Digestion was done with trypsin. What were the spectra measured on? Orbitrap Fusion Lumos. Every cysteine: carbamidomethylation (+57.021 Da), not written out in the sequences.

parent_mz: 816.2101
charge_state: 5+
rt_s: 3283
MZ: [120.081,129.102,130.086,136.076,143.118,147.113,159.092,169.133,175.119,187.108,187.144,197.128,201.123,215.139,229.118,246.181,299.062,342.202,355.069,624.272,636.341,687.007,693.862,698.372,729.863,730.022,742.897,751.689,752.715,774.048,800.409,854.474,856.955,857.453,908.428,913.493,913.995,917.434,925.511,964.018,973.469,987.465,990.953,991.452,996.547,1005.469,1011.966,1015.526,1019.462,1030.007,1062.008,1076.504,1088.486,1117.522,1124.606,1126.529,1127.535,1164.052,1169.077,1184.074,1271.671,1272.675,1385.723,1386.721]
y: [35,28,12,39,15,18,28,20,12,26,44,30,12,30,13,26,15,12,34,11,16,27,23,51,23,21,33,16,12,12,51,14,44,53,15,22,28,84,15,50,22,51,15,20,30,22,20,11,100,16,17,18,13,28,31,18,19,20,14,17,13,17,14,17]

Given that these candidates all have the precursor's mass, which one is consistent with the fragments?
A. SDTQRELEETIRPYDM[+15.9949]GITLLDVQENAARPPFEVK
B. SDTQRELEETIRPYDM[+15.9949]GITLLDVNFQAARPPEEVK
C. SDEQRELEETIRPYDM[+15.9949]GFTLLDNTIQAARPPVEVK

Best fit: B
b and y ions matched: 14 for A, 21 for B and 2 for C.

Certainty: very strong, 99%
Peak identities:
y1	147.113
y2	246.181
y6	698.372
y7	854.474
y8	925.511
y9	996.547
y10	1124.606
y11	1271.671
y11 2+	636.341
y12	1385.723
y13 2+	742.897
y14 2+	800.409
y15 2+	856.955
y16 2+	913.493
y17 2+	964.018
b9	1088.486
b12 2+	729.863
b15 2+	917.434
b16 2+	990.953
b17 2+	1019.462
b19 2+	1126.529
y1-H2O	129.102
y1-NH3	130.086
b15-H2O 2+	908.428
b19-H2O 2+	1117.522
int TI-CO	187.144
int TI-H2O	197.128
int LD-CO	201.123
int TI	215.139
int LD	229.118
int LLD	342.202
Imm-F	120.081
Imm-Y	136.076
y15 2+ M+1	857.453
y16 2+ M+1	913.995
b16 2+ M+1	991.452
y11 M+1	1272.675
y12 M+1	1386.721